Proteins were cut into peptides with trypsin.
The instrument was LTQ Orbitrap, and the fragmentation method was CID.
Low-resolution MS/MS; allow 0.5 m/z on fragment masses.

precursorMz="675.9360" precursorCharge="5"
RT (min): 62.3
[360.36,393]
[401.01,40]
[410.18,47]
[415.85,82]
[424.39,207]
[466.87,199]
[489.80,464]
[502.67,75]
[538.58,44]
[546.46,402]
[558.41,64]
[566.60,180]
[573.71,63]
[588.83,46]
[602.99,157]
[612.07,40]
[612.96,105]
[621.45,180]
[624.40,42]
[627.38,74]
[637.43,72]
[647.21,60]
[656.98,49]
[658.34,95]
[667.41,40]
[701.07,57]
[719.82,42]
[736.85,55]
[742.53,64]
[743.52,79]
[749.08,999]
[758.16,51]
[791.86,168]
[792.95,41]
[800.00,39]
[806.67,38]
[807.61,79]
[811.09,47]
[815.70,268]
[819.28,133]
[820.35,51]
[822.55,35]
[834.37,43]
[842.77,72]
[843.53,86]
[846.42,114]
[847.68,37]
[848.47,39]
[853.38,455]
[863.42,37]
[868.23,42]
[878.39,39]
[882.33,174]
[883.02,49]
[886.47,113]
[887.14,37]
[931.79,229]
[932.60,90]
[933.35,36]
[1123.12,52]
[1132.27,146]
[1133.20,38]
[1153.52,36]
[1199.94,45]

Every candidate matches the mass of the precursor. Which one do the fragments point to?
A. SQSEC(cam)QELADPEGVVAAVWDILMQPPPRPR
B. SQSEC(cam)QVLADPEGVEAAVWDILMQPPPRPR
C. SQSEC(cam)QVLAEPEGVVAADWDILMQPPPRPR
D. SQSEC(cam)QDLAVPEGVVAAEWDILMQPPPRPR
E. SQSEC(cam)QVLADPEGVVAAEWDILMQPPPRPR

C, i.e. SQSEC(cam)QVLAEPEGVVAADWDILMQPPPRPR.

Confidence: 99%
Matched peaks:
mz,ion
360.36,y6(2+)
424.39,y7(2+) +Q
489.80,y8(2+) +M
546.46,y9(2+) +L
602.99,y10(2+) +I
846.42,y14(2+)
882.33,y15(2+) +A
931.79,y16(2+) +V
621.45,y16(3+)
749.08,y20(3+)
791.86,y21(3+) +E
815.70,y22(3+) +A
853.38,y23(3+) +L
886.47,y24(3+) +V
819.28,b7
466.87,b8(2+) +L
1132.27,b10 +AE
878.39,b17(2+)
820.35,b7 iso1
1133.20,b10 iso1